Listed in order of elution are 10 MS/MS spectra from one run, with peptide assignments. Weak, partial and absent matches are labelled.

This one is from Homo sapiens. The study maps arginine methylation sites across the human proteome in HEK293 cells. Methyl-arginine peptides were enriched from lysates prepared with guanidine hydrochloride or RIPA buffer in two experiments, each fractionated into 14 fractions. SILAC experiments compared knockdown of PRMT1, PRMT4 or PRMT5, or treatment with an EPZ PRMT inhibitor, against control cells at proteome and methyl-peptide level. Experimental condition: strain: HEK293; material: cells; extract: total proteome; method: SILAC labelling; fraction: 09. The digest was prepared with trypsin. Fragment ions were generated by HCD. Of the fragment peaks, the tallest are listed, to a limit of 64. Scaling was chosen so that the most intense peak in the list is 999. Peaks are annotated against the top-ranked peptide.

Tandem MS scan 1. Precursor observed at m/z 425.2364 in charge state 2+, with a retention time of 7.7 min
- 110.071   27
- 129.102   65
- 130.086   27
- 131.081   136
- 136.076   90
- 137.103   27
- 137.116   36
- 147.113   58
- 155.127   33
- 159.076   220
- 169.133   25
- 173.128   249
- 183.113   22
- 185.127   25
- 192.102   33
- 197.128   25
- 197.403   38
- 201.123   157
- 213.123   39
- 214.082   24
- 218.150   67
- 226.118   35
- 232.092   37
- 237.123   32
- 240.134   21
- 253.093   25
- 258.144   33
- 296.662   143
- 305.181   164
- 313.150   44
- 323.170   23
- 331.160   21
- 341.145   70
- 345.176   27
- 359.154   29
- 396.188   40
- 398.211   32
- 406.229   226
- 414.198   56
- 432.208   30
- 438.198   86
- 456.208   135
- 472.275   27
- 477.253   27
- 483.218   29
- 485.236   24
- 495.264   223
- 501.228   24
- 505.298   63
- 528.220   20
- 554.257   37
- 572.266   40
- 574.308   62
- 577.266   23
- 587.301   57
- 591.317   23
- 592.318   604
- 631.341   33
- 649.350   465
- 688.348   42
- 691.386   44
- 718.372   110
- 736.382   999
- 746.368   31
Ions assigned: 147.113: y(1) +K | 218.150: y(2) +A | 305.181: y(3) +S | 406.229: y(4) +T | 505.298: y(5) +V | 649.350: y(7) +GS | 736.382: y(8) +S | 201.123: b(2) +IS | 258.144: b(3) +G | 345.176: b(4) +S | 129.102: y(1)-H2O | 130.086: y(1)-NH3 | 631.341: y(7)-H2O | 718.372: y(8)-H2O | 183.113: b(2)-H2O | 240.134: b(3)-H2O | 173.128: a(2) | 131.081: int. SA-CO | 159.076: int. SA | 214.082: int. SGS-H2O | 232.092: int. SGS | 331.160: int. SGSV
Suggested sequence: ISGSVTSAK
Certainty: 0.99
PTMs: none; Chemical formula: C35H64N10O14; Precursor error: -2.5 ppm; Bond coverage: 8 of 8; From protein: A disintegrin and metalloproteinase with thrombospondin motifs 1 (ADAMTS1, Q9UHI8); Protein positions: 727-735

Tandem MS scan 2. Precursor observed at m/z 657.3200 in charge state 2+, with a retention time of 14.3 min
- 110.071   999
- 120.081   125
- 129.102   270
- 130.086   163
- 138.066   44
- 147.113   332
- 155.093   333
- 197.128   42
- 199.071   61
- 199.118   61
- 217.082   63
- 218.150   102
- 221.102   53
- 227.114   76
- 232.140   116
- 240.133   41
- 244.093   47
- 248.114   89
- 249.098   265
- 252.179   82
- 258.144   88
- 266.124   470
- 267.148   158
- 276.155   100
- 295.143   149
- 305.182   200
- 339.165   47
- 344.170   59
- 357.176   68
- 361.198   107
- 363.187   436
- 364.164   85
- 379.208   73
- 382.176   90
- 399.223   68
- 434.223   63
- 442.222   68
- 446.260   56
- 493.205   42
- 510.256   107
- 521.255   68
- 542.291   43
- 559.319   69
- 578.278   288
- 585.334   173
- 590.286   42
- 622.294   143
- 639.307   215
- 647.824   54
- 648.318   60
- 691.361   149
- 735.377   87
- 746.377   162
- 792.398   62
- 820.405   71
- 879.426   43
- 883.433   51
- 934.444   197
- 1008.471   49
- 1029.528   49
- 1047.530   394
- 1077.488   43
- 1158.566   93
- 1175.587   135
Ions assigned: 147.113: y(1) +K | 218.150: y(2) +A | 305.182: y(3) +S | 434.223: y(4) +E | 521.255: y(5) +S | 578.278: y(6) +G | 691.361: y(7) +L | 820.405: y(8) +E | 934.444: y(9) +N | 1047.530: y(10) +L | 1175.587: y(11) +Q | 266.124: b(2) +HQ | 379.208: b(3) +L | 622.294: b(5) +NE | 735.377: b(6) +L | 792.398: b(7) +G | 879.426: b(8) +S | 1008.471: b(9) +E | 129.102: y(1)-H2O | 130.086: y(1)-NH3 | 1029.528: y(10)-H2O | 1158.566: y(11)-NH3 | 248.114: b(2)-H2O | 249.098: b(2)-NH3 | 361.198: b(3)-H2O | 1077.488: b(10)-H2O | 647.824: precursor-H2O 2+ | 648.318: precursor-NH3 2+ | 199.071: int. SE-H2O | 217.082: int. SE | 240.133: int. LGS-H2O | 244.093: int. NE | 258.144: int. LGS | 339.165: int. LNE-H2O | 357.176: int. LNE | 110.071: imm. H
Suggested sequence: HQLNELGSESAK at M+1
Certainty: 0.90
PTMs: none; Chemical formula: C54H89N17O21; Bond coverage: 11 of 11; From protein: Nipped-B-like protein (NIPBL, Q6KC79); Protein positions: 1236-1247

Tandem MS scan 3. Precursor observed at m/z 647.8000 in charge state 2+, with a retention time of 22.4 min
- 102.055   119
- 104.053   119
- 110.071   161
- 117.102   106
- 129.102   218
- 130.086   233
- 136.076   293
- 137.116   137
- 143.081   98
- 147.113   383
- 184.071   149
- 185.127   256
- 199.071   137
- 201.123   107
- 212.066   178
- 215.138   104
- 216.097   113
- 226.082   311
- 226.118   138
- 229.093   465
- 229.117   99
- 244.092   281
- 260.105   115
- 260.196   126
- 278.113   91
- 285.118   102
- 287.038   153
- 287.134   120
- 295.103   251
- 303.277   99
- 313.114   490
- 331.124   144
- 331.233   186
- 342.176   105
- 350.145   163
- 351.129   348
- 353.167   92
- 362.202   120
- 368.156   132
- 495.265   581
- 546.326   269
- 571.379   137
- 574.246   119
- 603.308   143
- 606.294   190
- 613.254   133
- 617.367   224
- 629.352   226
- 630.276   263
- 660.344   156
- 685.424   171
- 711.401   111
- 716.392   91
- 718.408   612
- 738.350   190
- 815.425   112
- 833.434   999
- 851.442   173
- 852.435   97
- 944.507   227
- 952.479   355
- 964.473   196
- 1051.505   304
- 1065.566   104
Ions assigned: 147.113: y(1) +K | 260.196: y(2) +I | 331.233: y(3) +A | 546.326: y(5) +SQ | 718.408: y(7) +TA | 833.434: y(8) +D | 964.473: y(9) +M | 1051.505: y(10) +S | 244.092: b(2) +EN | 331.124: b(3) +S | 129.102: y(1)-H2O | 130.086: y(1)-NH3 | 815.425: y(8)-H2O | 226.082: b(2)-H2O | 313.114: b(3)-H2O | 102.055: a(1) | 216.097: a(2) | 287.134: int. ASQ | 104.053: imm. M
Suggested sequence: ENSMDTASQAIK
Certainty: 0.99
PTMs: none; Chemical formula: C51H87N15O22S; Precursor error: -1.3 ppm; Bond coverage: 8 of 11; From protein: Suppressor of IKBKE 1 (SIKE1, Q9BRV8); Protein positions: 196-207

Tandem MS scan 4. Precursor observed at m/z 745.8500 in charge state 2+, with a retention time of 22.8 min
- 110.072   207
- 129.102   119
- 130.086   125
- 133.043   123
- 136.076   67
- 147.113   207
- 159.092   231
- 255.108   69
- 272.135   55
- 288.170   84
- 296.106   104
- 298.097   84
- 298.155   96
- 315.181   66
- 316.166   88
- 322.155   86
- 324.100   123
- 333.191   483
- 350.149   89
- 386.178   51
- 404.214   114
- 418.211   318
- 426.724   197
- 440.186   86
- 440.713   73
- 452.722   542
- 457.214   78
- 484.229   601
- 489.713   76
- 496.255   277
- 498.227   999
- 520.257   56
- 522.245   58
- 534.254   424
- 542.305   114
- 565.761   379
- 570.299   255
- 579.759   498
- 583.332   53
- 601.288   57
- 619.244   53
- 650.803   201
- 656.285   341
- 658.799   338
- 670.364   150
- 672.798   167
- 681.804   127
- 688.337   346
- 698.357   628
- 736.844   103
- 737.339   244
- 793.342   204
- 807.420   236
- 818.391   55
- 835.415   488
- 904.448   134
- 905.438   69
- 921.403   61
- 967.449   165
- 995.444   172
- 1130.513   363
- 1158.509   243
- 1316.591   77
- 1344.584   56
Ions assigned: 147.113: y(1) +K | 333.191: y(2) +W | 496.255: y(3) +Y | 656.285: y(4) +C[+57.0215] | 793.342: y(5) +H | 921.403: y(6) +Q | 688.337: y(10) 2+ | 272.135: b(2) +DR | 386.178: b(3) +N | 457.214: b(4) +A | 570.299: b(5) +L | 698.357: b(6) +Q | 835.415: b(7) +H | 418.211: b(7) 2+ | 995.444: b(8) +C[+57.0215] | 498.227: b(8) 2+ | 1158.509: b(9) +Y | 579.759: b(9) 2+ | 1344.584: b(10) +W | 672.798: b(10) 2+ | 129.102: y(1)-H2O | 130.086: y(1)-NH3 | 315.181: y(2)-H2O | 316.166: y(2)-NH3 | 255.108: b(2)-NH3 | 440.186: b(4)-NH3 | 818.391: b(7)-NH3 | 489.713: b(8)-NH3 2+ | 542.305: a(5) | 670.364: a(6) | 807.420: a(7) | 967.449: a(8) | 1130.513: a(9) | 1316.591: a(10) | 736.844: precursor-H2O 2+ | 737.339: precursor-NH3 2+ | 296.106: int. C[+57.0215]Y-CO | 298.097: int. HC[+57.0215] | 322.155: int. YW-CO | 324.100: int. C[+57.0215]Y | 350.149: int. YW | 110.072: imm. H | 133.043: imm. C(cam) | 136.076: imm. Y | 159.092: imm. W
Suggested sequence: DRNALQHC[+57.0215]YWK
Certainty: 0.99
PTMs: carbamidomethylation on C8; Chemical formula: C65H95N21O18S; Precursor error: -2.0 ppm; Bond coverage: 10 of 10; From protein: Lymphoid-specific helicase (HELLS, Q9NRZ9); Protein positions: 339-349

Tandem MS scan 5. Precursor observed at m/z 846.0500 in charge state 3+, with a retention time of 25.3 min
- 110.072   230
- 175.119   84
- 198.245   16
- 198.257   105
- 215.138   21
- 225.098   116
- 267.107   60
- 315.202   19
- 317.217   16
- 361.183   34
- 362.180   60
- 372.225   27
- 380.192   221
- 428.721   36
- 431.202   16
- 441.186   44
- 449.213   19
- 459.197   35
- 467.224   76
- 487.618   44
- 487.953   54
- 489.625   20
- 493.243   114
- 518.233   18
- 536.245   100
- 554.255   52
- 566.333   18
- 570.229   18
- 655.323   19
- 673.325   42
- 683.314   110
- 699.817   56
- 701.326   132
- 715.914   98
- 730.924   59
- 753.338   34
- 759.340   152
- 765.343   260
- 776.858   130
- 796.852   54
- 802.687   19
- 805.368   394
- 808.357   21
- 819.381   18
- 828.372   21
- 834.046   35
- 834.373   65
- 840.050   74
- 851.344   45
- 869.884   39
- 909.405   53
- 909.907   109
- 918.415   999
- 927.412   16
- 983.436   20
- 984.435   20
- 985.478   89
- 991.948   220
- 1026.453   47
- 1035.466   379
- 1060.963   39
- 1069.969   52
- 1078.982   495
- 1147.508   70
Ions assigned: 175.119: y(1) +R | 361.183: y(3) +GE | 428.721: y(8) 2+ | 985.478: y(9) +E | 493.243: y(9) 2+ | 699.817: y(14) 2+ | 776.858: y(16) 2+ +PG | 805.368: y(17) 2+ +G | 869.884: y(18) 2+ +E | 918.415: y(19) 2+ +P | 991.948: y(20) 2+ +F | 1035.466: y(21) 2+ +S | 1078.982: y(22) 2+ +S | 1147.508: y(23) 2+ +H | 765.343: y(23) 3+ | 808.357: y(24) 3+ +E | 380.192: b(3) +LEH | 467.224: b(4) +S | 554.255: b(5) +S | 701.326: b(6) +F | 927.412: b(8) +PE | 984.435: b(9) +G | 796.852: y(17)-NH3 2+ | 909.907: y(19)-NH3 2+ | 983.436: y(20)-NH3 2+ | 1026.453: y(21)-H2O 2+ | 1069.969: y(22)-H2O 2+ | 362.180: b(3)-H2O | 449.213: b(4)-H2O | 536.245: b(5)-H2O | 683.314: b(6)-H2O | 909.405: b(8)-H2O | 215.138: a(2) | 673.325: a(6) | 840.050: precursor-H2O 3+ | 225.098: int. HS | 267.107: int. EH | 459.197: int. HSSF | 110.072: imm. H
Suggested sequence: LEHSSFPEGPGPGSGDEANGPRGER
Certainty: 0.99
PTMs: none; Chemical formula: C105H158N34O40; Precursor error: -3.7 ppm; Bond coverage: 14 of 24; From protein: Spectrin beta chain, non-erythrocytic 2 (SPTBN2, O15020); Protein positions: 2158-2182

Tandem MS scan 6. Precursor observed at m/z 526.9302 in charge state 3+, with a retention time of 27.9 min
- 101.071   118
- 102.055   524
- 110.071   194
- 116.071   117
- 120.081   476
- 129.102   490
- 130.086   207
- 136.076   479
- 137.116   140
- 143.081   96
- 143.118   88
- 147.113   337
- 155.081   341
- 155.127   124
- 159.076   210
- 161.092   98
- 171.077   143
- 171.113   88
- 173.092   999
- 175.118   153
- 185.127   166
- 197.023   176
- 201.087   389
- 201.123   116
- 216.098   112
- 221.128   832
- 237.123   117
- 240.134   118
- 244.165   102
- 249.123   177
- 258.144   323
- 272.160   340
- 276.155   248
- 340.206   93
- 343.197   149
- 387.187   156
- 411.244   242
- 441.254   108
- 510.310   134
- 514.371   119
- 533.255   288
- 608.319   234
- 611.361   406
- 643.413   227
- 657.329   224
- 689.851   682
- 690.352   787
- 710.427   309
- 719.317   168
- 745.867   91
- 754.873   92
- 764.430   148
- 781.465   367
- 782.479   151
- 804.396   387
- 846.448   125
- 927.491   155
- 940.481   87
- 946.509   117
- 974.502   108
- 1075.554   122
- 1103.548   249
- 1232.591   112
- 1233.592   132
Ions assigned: 147.113: y(1) +K | 276.155: y(2) +E | 533.255: y(5) +GAE | 719.317: y(7) +GE | 608.319: y(12) 2+ | 689.851: y(13) 2+ +Y | 201.087: b(2) +AE | 690.352: b(6) | 1103.548: b(11) | 129.102: y(1)-H2O | 130.086: y(1)-NH3 | 258.144: y(2)-H2O | 387.187: y(3)-H2O | 173.092: a(2) | 1075.554: a(11) | 102.055: imm. E | 136.076: imm. Y
Suggested sequence: AEYGRLGLGEGAEEK
Certainty: 0.99
PTMs: none; Chemical formula: C67H107N19O25; Precursor error: +0.1 ppm; Bond coverage: 8 of 14; From protein: Regulator of chromosome condensation (RCC1, P18754); Protein positions: 321-335

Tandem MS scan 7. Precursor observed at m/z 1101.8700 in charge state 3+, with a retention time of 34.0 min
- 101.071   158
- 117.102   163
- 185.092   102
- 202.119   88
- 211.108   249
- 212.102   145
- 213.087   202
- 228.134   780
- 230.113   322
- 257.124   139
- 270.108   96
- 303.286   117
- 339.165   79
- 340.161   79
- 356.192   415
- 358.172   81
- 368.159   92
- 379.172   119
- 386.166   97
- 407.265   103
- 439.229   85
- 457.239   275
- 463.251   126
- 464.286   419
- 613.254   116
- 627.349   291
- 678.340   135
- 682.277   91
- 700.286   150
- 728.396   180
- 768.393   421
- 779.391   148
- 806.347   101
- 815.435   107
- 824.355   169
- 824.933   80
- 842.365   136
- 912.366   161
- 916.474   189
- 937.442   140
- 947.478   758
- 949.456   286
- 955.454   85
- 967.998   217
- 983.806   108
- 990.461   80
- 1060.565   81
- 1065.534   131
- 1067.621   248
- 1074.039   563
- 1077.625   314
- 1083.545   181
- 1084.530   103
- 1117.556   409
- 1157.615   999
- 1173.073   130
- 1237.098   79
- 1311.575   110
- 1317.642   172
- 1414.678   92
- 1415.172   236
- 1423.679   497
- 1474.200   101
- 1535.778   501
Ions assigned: 463.251: y(5) | 678.340: y(7) +SQ | 779.391: y(8) +T | 947.478: y(10) +PA | 1060.565: y(11) +L | 1157.615: y(12) +P | 1535.778: y(16) | 768.393: y(16) 2+ | 824.933: y(17) 2+ +L | 967.998: y(20) 2+ +GTQ | 1074.039: y(22) 2+ +PD | 1117.556: y(23) 2+ +S | 1317.642: y(27) 2+ | 1423.679: y(29) 2+ +PD | 1474.200: y(30) 2+ +T | 228.134: b(2) +VQ | 356.192: b(3) +Q | 457.239: b(4) +T | 1065.534: y(22)-NH3 2+ | 1173.073: y(24)-NH3 2+ | 1237.098: y(25)-NH3 2+ | 1414.678: y(29)-H2O 2+ | 1415.172: y(29)-NH3 2+ | 211.108: b(2)-NH3 | 339.165: b(3)-NH3 | 439.229: b(4)-H2O | 185.092: int. SP | 202.119: int. QT-CO | 212.102: int. QT-H2O | 213.087: int. PD | 230.113: int. QT | 257.124: int. QQ | 270.108: int. PDG | 340.161: int. QQT-H2O | 358.172: int. QQT | 379.172: int. PSGH | 613.254: int. PDGSQQ | 101.071: imm. Q
Suggested sequence: VQQTPDGSQQSPDGTQLPSGHPLPATSQGTASK at M+1
Certainty: 0.90
PTMs: none; Chemical formula: C137H220N42O53; Bond coverage: 15 of 32; From protein: 5-aminolevulinate synthase, non-specific, mitochondrial (ALAS1, P13196); Protein positions: 75-107

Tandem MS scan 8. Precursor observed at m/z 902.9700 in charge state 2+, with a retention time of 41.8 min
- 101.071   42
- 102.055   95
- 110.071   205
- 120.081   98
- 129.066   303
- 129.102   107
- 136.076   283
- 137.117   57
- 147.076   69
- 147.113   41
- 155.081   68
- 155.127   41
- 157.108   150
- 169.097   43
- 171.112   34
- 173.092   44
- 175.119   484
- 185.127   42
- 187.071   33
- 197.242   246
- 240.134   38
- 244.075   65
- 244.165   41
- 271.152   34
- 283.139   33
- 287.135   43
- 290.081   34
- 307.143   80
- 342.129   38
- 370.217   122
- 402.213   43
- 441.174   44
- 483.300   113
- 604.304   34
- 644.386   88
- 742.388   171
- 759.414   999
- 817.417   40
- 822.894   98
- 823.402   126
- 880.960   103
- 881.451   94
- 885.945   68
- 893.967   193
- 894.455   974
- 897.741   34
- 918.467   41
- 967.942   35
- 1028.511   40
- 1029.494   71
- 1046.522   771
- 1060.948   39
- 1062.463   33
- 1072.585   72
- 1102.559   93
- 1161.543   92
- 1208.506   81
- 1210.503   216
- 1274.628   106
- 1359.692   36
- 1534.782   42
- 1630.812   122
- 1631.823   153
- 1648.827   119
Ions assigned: 175.119: y(1) +R | 604.304: y(6) | 817.417: y(8) +NV | 918.467: y(9) +T | 1046.522: y(10) +Q | 1161.543: y(11) +D | 1274.628: y(12) +L | 1534.782: y(14) +FI | 1648.827: y(15) +N | 271.152: b(2) +RN | 644.386: b(5) +FIL | 759.414: b(6) +D | 1102.559: b(9) +QTN | 1359.692: b(12) +VSA | 1630.812: b(15) +AAQ[+0.9840] | 157.108: y(1)-H2O | 287.135: y(2)-NH3 | 1028.511: y(10)-H2O | 1029.494: y(10)-NH3 | 742.388: b(6)-NH3 | 893.967: precursor-H2O 2+ | 894.455: precursor-NH3 2+ | 101.071: imm. Q | 120.081: imm. F | 1631.823: b(15) M+1
Suggested sequence: RNFILDQTNVSAAAQ[+0.9840]R
Certainty: 0.99
PTMs: deamidation on Q15; Chemical formula: C76H125N25O26; Precursor error: +1.5 ppm; Bond coverage: 11 of 15; From protein: Heterogeneous nuclear ribonucleoprotein U (HNRNPU, Q00839); Protein positions: 575-590

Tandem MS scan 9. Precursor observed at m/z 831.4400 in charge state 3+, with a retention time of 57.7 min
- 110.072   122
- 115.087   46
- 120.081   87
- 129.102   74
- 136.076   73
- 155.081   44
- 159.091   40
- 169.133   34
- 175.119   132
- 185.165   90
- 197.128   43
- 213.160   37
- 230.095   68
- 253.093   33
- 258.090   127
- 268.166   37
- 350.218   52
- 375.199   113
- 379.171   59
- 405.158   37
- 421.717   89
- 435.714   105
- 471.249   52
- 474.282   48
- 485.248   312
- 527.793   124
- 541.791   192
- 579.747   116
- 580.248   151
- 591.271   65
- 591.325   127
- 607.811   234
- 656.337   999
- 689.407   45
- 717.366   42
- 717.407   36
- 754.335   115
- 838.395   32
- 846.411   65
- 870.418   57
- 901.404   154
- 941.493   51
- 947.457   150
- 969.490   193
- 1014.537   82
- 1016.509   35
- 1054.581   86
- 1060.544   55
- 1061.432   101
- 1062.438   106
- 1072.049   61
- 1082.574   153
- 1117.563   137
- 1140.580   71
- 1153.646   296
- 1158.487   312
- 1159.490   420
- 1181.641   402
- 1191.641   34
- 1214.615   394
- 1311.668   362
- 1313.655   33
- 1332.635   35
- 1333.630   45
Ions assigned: 175.119: y(1) +R | 474.282: y(3) +LW | 717.366: y(5) +NE | 846.411: y(6) +E | 947.457: y(7) +T | 1060.544: y(8) +L | 1117.563: y(9) +G | 1214.615: y(10) +P | 607.811: y(10) 2+ | 1311.668: y(11) +P | 656.337: y(11) 2+ | 1014.537: y(17) 2+ | 1072.049: y(18) 2+ +D | 1140.580: y(19) 2+ +H | 213.160: b(2) +IV | 350.218: b(3) +H | 969.490: b(8) | 485.248: b(8) 2+ | 1082.574: b(9) +I | 541.791: b(9) 2+ | 1181.641: b(10) +V | 591.325: b(10) 2+ | 185.165: a(2) | 941.493: a(8) | 1054.581: a(9) | 1153.646: a(10) | 155.081: int. PG | 169.133: int. VP-CO | 197.128: int. VP | 253.093: int. HD | 268.166: int. PGL | 110.072: imm. H | 136.076: imm. Y | 159.091: imm. W
Suggested sequence: IVHDYRQGIVPPGLTENELWR
Certainty: 0.99
PTMs: none; Chemical formula: C113H174N32O32; Precursor error: +0.4 ppm; Bond coverage: 14 of 20; From protein: Sideroflexin-1 (SFXN1, Q9H9B4); Protein positions: 50-70

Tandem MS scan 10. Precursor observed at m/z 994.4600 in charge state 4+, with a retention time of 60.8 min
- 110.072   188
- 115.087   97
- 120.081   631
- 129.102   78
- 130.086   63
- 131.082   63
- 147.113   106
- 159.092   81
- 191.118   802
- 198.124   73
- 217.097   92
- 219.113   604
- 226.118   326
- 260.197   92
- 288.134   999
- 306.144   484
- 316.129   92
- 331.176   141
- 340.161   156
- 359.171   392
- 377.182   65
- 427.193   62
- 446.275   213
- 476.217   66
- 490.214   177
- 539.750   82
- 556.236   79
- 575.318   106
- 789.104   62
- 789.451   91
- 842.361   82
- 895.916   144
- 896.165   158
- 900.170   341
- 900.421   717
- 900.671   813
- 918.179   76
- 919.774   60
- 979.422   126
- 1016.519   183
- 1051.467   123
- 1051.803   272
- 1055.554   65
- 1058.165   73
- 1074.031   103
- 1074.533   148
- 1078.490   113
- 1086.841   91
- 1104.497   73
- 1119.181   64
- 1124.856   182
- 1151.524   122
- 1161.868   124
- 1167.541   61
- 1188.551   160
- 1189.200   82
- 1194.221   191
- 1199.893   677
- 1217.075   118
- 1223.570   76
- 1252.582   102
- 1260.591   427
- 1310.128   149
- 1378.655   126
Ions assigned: 147.113: y(1) +K | 260.197: y(2) +L | 446.275: y(3) +W | 575.318: y(4) +E | 789.451: y(6) +TL | 1055.554: y(8) +HE | 1016.519: y(16) 2+ | 1074.031: y(17) 2+ +D | 1217.075: y(21) 2+ | 1260.591: y(22) 2+ +S | 1310.128: y(23) 2+ +V | 1378.655: y(24) 2+ +H | 1058.165: y(28) 3+ | 918.179: y(33) 4+ | 219.113: b(2) +AF | 306.144: b(3) +S | 377.182: b(4) +A | 129.102: y(1)-H2O | 130.086: y(1)-NH3 | 288.134: b(3)-H2O | 359.171: b(4)-H2O | 191.118: a(2) | 198.124: int. PQ-CO | 226.118: int. PQ | 316.129: int. EW | 340.161: int. PQN | 427.193: int. PQNS | 556.236: int. PQNSE | 110.072: imm. H | 120.081: imm. F | 159.092: imm. W | 1074.533: y(17) 2+ M+1
Suggested sequence: AFSAPQNSESQ[+0.9840]AHVSGGGDDSSRPTVWYHETLEWLK
Certainty: 0.60
Other possibilities: AFSAPQNSESQAHVSGGGDDSSRPTVWYHETLEWLK at M+1 - 0.15; AFSAPQN[+0.9840]SESQAHVSGGGDDSSRPTVWYHETLEWLK - 0.10; AFSAPQ[+0.9840]NSESQAHVSGGGDDSSRPTVWYHETLEWLK - 0.05
From protein: DNA mismatch repair protein Msh6 (MSH6, P52701); Protein positions: 339-374